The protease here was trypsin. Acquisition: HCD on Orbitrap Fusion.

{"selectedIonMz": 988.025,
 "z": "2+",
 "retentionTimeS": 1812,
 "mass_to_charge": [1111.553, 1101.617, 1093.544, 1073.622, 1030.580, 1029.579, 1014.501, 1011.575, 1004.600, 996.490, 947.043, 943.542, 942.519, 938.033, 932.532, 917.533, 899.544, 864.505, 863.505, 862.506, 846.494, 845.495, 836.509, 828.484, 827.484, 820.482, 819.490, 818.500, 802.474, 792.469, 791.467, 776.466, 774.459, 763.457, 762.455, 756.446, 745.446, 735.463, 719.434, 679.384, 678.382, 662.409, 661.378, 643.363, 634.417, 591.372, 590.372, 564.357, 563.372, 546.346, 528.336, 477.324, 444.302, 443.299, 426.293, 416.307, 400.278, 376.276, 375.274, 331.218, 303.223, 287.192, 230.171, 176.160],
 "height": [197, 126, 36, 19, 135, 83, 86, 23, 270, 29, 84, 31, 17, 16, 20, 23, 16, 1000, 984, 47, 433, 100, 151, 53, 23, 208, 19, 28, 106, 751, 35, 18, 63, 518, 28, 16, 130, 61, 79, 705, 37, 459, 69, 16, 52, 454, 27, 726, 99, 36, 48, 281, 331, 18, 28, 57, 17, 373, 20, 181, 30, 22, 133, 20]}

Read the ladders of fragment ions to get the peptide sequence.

The precursor m/z of 988.025 at charge 2+ translates to a neutral mass of 1974.035 Da.

y series | from C-terminus | start H2O + H+ (19.018):
y1 376.276: +357.258 = K(+229.16)
y2 477.324: +101.048 = T
y3 564.357: +87.033 = S
y4 679.384: +115.027 = D
y5 792.469: +113.085 = L/I
y6 863.505: +71.036 = A
y7 1014.501: +150.996 = C(+47.98)
y8 1111.553: +97.052 = P
The last y ion falls 863.49 short of MH+, which corresponds to a gap (residues unknown)

b ladder, read from the N-terminal end, beginning with a proton (1.007):
b1 331.218: +330.211 = T with the terminal +229.16
b2 444.302: +113.084 = L/I
b3 591.372: +147.070 = F
b4 662.409: +71.037 = A
b5 763.457: +101.048 = T
b6 864.505: +101.048 = T

Match = [TMT6plex]-TLFATTPC[Trioxidation]ALDSTK[TMT6plex], mass (calc.) = 1974.039 Da. Note that the steps do not separate L from I.

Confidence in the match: strong, 90%
Assignments: 230.171 [whole tag] | 303.223 [a1] | 331.218 [b1] | 376.276 [y1] | 416.307 [a2] | 426.293 [b2-H2O] | 444.302 [b2] | 477.324 [y2] | 546.346 [y3-H2O] | 563.372 [a3] | 564.357 [y3] | 591.372 [b3] | 634.417 [a4] | 661.378 [y4-H2O] | 662.409 [b4] | 679.384 [y4] | 735.463 [a5] | 745.446 [b5-H2O] | 763.457 [b5] | 774.459 [y5-H2O] | 792.469 [y5] | 836.509 [a6] | 845.495 [y6-H2O] | 846.494 [b6-H2O] | 863.505 [y6] | 864.505 [b6] | 943.542 [b7-H2O] | 996.490 [y7-H2O] | 1014.501 [y7] | 1093.544 [y8-H2O] | 1111.553 [y8]